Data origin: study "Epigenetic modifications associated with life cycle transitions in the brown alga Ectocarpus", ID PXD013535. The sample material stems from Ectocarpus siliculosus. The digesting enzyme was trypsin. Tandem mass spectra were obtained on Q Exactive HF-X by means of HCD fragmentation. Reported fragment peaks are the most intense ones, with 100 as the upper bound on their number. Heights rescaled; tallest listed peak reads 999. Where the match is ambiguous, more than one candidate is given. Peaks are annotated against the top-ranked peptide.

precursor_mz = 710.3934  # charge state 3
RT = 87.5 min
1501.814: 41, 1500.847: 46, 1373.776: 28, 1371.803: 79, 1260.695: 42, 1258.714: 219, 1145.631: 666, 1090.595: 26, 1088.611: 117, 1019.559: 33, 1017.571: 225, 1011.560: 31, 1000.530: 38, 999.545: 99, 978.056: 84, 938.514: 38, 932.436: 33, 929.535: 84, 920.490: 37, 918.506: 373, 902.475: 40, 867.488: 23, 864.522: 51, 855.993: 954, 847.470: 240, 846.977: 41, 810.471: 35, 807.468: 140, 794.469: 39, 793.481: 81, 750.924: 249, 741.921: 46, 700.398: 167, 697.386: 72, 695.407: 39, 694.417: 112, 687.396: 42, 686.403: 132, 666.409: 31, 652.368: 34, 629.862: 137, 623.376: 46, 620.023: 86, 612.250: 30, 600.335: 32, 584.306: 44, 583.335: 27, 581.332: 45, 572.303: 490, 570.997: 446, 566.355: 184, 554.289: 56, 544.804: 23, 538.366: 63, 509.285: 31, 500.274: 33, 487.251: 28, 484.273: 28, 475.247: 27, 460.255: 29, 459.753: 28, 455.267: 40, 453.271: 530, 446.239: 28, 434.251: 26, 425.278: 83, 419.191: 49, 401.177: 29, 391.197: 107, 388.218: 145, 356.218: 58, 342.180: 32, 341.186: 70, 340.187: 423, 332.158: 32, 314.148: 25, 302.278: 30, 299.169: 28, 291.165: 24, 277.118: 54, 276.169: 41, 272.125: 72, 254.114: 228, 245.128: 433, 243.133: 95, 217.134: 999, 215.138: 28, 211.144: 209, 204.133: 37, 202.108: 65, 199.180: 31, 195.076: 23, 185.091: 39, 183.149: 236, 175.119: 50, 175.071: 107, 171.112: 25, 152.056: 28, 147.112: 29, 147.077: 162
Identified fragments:
147.077,a2
147.112,y1
171.112,internal-IG
175.071,b2
183.149,internal-PL-CO
185.091,internal-SP
204.133,y2
211.144,internal-PL
215.138,internal-LE-CO
217.134,internal-PF-CO
243.133,internal-LE
245.128,internal-PF
254.114,b3-H2O
272.125,b3
276.169,internal-FK
291.165,y3
299.169,internal-GAVA
314.148,internal-SPF-H2O
332.158,internal-SPF
340.187,internal-PLE
342.180,internal-PFP
356.218,internal-LEL
388.218,y4
391.197,a4
401.177,b4-H2O
419.191,b4
453.271,internal-PLEL
455.267,internal-PFPL
459.753,y9++
460.255,internal-FKPS
475.247,y5
509.285,y10++
544.804,y11++
554.289,y6-H2O
566.355,internal-PLELI
572.303,y6
584.306,internal-PFPLE
620.023,y18+++
623.376,internal-PLELIG
629.862,y13++
652.368,y19+++
686.403,y14++
700.398,y7
741.921,y15-H2O++
750.924,y15++
807.468,y16++
846.977,y17-H2O++
847.470,y8
855.993,y17++
918.506,y9
929.535,y18++
978.056,y19++
999.545,y10-H2O
1000.530,y10-NH3
1017.571,y10
1088.611,y11
1145.631,y12
1258.714,y13
1371.803,y14
1500.847,y15
Peptide call: SSPFPLELIGAVAFKPSPSGK (99%)
Mods: none
Elemental formula: C100H157N23O28
Calculated mass: 2128.1568 Da
Mass error: +0.7 ppm
Source protein: acylaminoacyl-peptidase (Esi_0207_0039, D7FQR6)
Location: 52-72
Organism: Ectocarpus siliculosus